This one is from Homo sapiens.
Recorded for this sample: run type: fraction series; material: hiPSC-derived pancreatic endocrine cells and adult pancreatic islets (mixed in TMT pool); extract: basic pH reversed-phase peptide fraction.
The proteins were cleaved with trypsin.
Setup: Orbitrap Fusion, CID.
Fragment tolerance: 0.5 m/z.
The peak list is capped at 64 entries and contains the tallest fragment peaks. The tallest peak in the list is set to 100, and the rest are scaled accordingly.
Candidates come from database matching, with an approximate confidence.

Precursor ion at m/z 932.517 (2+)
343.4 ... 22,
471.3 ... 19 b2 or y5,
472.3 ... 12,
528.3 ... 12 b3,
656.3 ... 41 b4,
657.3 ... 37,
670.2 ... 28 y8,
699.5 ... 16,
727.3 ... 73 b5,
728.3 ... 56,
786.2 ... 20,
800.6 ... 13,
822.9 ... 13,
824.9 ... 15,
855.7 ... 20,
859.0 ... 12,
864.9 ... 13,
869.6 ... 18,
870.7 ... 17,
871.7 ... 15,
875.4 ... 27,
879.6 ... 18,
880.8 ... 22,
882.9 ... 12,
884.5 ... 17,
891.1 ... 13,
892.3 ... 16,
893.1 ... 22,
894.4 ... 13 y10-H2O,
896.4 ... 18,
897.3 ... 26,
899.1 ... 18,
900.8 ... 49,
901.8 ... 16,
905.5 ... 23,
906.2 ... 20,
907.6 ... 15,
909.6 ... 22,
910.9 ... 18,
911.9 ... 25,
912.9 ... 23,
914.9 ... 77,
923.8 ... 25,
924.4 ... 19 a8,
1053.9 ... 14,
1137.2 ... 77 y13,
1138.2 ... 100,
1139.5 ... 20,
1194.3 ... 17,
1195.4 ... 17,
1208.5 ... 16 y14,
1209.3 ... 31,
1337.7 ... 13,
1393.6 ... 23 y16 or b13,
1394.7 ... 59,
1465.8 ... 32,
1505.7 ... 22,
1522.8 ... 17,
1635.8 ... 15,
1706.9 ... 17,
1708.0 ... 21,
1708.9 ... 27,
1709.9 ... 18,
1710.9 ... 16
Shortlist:
1. [TMT6plex]-LQGQAPGALEAGAAPAGR (99%)
Theoretical neutral mass: 1863.0165 Da; Share of listed intensity explained: 20%; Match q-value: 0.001; Organism: Homo sapiens; Neutral mass: 1863.019 Da